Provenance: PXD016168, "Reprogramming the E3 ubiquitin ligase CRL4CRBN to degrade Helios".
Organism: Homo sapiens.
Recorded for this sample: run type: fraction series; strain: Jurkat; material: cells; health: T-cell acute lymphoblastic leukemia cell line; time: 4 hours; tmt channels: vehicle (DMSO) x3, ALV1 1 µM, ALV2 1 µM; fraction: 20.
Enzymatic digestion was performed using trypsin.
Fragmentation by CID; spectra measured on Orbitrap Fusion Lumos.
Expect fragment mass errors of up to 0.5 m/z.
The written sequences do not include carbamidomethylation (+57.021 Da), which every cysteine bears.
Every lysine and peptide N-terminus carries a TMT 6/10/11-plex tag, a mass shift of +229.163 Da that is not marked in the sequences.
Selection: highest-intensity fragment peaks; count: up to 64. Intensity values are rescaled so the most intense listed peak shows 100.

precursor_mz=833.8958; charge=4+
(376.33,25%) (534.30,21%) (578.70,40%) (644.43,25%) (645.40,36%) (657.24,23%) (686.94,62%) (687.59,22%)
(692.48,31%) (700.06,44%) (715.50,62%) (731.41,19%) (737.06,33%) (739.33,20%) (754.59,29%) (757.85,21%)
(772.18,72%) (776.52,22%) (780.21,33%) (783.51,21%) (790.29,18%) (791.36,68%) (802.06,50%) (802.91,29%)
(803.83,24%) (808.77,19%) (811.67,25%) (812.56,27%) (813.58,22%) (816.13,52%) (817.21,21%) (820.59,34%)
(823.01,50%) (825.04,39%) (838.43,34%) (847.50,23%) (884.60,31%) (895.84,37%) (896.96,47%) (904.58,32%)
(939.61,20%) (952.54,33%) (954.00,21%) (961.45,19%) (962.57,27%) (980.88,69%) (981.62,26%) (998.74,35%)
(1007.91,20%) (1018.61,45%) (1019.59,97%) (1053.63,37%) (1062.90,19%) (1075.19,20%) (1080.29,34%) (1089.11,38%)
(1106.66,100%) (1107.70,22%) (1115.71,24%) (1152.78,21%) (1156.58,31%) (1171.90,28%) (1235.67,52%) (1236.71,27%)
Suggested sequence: FWEVISDEHGIDPTGTYHGDSDLQ[+0.9840]LDR (confidence 0.90)
Modified residues: deamidation on Q24
Formula: C144[13C]4H215N36[15N]O51
Calculated mass: 3331.5472 Da
Precursor mass error: +2.1 ppm
Bonds covered: 18 of 26
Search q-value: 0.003
Protein's organism: Homo sapiens
Neutral mass: 3331.554 Da
Order not fixed by the main ion series: F1-E3, V4-I5, G15-T16, S21-D22, L23-D26
Labelled peaks:
  645.40 y5+
  847.50 y7+
  962.57 y8+
  1019.59 y9+
  1156.58 y10+
  739.33 y13++
  790.29 y14++
  838.43 y15++
  895.84 y16++
  952.54 y17++
  980.88 y18++
  700.06 y19+++
  1171.90 y21++
  692.48 b3+
  904.58 b5+
  1106.66 b7+
  1235.67 b8+
  686.94 b9++
  715.50 b10++
  1007.91 b16++
  1089.11 b17++
  896.96 b22+++
  1053.63 b26+++
  772.18 b11++ or b18+++
  791.36 b19+++ or b4+
  1107.70 b7+ 13C
  1236.71 b8+ 13C